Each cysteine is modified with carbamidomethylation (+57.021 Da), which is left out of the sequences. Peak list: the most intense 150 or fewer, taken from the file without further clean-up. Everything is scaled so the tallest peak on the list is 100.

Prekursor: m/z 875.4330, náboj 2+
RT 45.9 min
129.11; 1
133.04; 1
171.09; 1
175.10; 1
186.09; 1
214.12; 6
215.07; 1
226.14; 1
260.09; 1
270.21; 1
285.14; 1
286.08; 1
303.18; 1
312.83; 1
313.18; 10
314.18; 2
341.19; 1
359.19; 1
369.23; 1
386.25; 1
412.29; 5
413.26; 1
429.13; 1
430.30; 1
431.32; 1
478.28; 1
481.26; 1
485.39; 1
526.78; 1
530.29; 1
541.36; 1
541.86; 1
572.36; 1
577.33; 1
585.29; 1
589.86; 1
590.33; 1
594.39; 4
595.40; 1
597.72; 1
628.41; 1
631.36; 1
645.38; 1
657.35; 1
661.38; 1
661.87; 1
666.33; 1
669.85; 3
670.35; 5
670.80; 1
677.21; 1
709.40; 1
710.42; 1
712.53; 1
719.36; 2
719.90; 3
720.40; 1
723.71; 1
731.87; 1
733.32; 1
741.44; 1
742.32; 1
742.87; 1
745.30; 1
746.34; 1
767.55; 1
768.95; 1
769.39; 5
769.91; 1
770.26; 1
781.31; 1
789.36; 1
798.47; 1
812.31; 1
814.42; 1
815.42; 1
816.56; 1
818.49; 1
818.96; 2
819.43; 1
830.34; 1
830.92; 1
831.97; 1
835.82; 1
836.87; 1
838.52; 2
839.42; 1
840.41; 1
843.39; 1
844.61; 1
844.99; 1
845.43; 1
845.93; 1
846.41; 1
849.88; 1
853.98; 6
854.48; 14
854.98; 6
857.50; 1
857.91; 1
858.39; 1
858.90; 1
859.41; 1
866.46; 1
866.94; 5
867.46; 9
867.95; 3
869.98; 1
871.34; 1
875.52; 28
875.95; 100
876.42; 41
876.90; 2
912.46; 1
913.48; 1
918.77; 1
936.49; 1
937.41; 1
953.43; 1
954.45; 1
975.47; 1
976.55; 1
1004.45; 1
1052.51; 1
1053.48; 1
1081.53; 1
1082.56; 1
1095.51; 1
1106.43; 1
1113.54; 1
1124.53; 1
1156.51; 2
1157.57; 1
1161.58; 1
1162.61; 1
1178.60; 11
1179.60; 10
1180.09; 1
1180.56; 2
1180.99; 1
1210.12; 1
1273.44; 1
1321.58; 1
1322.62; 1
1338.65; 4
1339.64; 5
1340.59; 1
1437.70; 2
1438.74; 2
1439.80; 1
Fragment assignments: 175.10 (y1) | 303.18 (y2) | 431.32 (y3) | 594.39 (y4) | 709.40 (y5) | 838.52 (y6) | 953.43 (y7) | 1081.53 (y8) | 1178.60 (y9) | 589.86 (y9++) | 1338.65 (y10) | 669.85 (y10++) | 1437.70 (y11) | 719.36 (y11++) | 768.95 (y12++) | 214.12 (b2) | 313.18 (b3) | 412.29 (b4) | 572.36 (b5) | 912.46 (b8) | 1156.51 (b10) | 577.33 (y4-NH3) | 1161.58 (y9-NH3) | 1321.58 (y10-NH3) | 186.09 (a2) | 595.40 (y4 13C) | 839.42 (y6 13C) | 954.45 (y7 13C) | 1157.57 (b10 13C) | 1179.60 (y9 13C)
Interpretation: (carb)-AVVVCPKDEDYKQR, probability 85%
Molecular formula: C74H120N22O25S; Monoisotopic mass: 1748.8516 Da; Mass error: -0.1 ppm; Bond coverage: 12 of 13; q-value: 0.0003; From protein: Heterogeneous nuclear ribonucleoprotein U (HNRNPU, Q00839); Position in protein: 603-616; Taxon: Homo sapiens; Observed mass: 1748.851 Da; Order not fixed by the main ion series: A1-V2

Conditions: Source organism: Homo sapiens. Digestion enzyme: trypsin. Peptides were fragmented with HCD and the spectra were recorded on Orbitrap Fusion Lumos. The fragment scans are low resolution (about ±0.5 m/z).